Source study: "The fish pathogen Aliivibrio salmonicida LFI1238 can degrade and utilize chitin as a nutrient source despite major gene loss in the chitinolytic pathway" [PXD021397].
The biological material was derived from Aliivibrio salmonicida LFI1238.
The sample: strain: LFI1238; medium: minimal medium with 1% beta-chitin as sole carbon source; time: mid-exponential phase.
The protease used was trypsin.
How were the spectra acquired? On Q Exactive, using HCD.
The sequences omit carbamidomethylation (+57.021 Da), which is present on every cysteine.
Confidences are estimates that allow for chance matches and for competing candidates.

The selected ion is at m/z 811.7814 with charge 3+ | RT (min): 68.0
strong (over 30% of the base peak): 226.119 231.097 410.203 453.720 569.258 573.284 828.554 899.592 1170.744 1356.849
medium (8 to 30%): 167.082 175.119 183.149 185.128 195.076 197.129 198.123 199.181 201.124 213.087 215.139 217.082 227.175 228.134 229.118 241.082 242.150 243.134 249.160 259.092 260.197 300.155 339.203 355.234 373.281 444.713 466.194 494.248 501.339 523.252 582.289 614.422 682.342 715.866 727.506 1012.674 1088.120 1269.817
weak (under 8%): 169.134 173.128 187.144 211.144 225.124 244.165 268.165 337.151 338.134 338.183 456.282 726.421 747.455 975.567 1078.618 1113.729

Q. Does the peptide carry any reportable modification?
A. None to report.

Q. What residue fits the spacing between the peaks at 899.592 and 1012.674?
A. The observed gap, 113.082, agrees with the residue mass of leucine or isoleucine (L/I), 113.084.

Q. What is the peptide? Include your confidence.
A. EEPQLDDLHSVGTIATILQLLK
Match probability: 99%

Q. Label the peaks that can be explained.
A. 899.592 y8; 231.097 a2; 1170.744 y11; 828.554 y7; 1356.849 y13; 569.258 int PQLDD; 241.082 b2-H2O; 259.092 b2; 614.422 y5; 501.339 y4; 355.234 int ILQ; 1269.817 y12; 373.281 y3; 260.197 y2; 1012.674 y9; 1088.120 y20(2+); 339.203 int PQL; 727.506 y6; 682.342 int PQLDDL; 466.194 b4-H2O; 187.144 y3(2+); 1113.729 y10; 975.567 y18(2+); 747.455 y14(2+); 338.134 b3-H2O; 456.282 int TILQ; 338.183 int LHS

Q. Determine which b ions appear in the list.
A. b2.

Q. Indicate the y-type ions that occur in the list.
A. y2, y3, y4, y5, y6, y7, y8, y9, y10, y11, y12, y13, y14, y18 and y20.

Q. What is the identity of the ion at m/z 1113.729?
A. The ion y10 gives the peak at m/z 1113.729; it corresponds to the last 10 residues (TIATILQLLK), charge 1+.

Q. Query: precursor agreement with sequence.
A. The m/z should be 811.7794 in theory, so the error is +2.5 ppm.